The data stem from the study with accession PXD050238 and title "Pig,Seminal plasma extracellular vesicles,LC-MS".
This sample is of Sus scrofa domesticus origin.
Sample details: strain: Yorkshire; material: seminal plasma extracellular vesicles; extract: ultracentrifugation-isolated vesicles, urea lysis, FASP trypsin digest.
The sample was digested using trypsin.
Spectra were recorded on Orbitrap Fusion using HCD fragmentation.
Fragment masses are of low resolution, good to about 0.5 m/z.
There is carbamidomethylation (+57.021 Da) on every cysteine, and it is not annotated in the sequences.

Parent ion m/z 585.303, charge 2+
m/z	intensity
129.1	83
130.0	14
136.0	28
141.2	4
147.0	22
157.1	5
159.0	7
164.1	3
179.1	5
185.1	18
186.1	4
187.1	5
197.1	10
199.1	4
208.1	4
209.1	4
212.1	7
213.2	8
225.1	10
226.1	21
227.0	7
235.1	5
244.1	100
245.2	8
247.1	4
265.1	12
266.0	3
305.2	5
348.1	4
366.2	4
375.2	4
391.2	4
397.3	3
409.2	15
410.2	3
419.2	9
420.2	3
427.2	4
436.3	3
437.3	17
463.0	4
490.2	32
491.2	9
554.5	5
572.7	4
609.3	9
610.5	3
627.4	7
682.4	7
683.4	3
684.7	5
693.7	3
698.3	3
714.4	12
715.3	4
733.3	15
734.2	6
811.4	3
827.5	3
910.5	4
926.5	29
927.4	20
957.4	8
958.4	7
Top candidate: VISHPNYDPK - 99%
Modifications: none; Monoisotopic mass: 1168.5877 Da; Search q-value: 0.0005; Order not fixed by the main ion series: V1-I2, S3-H4, P5-Y7
Fragment assignments: y1 147.0, y2 244.1, y6 733.3, y8 957.4, b2 213.2, b4 437.3, b7 811.4, b8 926.5, y1-H2O 129.1, y2-H2O 226.1, b4-H2O 419.2, a2 185.1, a4 409.2, imm. Y 136.0, y6 isotope 734.2, b8 isotope 927.4